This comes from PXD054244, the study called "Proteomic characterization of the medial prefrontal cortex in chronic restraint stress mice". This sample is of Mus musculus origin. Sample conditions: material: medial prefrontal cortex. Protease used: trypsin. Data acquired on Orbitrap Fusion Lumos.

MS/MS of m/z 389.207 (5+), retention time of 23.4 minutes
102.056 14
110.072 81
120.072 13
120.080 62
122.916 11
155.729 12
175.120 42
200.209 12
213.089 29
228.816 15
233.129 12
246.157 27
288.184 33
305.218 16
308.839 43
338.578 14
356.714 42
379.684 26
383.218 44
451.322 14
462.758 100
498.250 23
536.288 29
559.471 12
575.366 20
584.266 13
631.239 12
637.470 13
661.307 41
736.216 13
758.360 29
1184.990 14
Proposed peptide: (tmtpro)-NRHPDFLPYDHAR [0.99]
Mods: a TMTpro tag on the N-terminus
Chemical formula: C81[13C]7H129N25[15N]2O23
Calculated monoisotopic mass: 1940.9930 Da
Bonds covered: 10 of 12
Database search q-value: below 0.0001
Fragment annotation: [(462.758, "b5^2"), (110.072, "Imm-H"), (120.080, "Imm-F"), (383.218, "y3"), (308.839, "b5^3"), (175.120, "y1"), (356.714, "b3^2"), (661.307, "y5"), (288.184, "b2^2"), (536.288, "b6^2"), (758.360, "y6"), (213.089, "int. PD"), (246.157, "y2"), (379.684, "y6^2"), (498.250, "y4"), (575.366, "b2"), (305.218, "tag ion")]